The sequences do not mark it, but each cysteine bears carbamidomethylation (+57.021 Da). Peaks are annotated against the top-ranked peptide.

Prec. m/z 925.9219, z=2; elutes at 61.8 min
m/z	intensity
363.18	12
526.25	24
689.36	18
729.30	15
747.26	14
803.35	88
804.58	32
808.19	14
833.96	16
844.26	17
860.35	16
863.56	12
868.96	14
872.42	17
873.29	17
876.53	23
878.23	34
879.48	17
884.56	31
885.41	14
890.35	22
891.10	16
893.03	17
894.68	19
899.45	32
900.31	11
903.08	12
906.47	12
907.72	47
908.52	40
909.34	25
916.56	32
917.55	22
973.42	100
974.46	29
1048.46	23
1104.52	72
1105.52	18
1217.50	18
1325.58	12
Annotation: 973.42 -> y8 | 803.35 -> y6 | 1104.52 -> y9 | 878.23 -> b8 | 899.45 -> y7-NH3 | 974.46 -> y8 13C | 526.25 -> y4 | 1048.46 -> b10 | 1105.52 -> y9 13C | 689.36 -> y5 | 1217.50 -> y10 | 833.96 -> y14++ | 860.35 -> b8-H2O | 729.30 -> b7-H2O | 747.26 -> b7 | 1325.58 -> b12 | 363.18 -> y3 | 900.31 -> y7-NH3 13C
Best candidate: LASSCDIMGLNYYTSR
Probability: 0.99
Modified residues: only the fixed ones | Calculated mass: 1849.8339 Da | Precursor mass error: -2.5 ppm | Backbone bonds with an ion: 8 of 15

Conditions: Proteins were digested with trypsin. Dissociation method: CID. Fragment masses are of low resolution, good to about 0.5 m/z.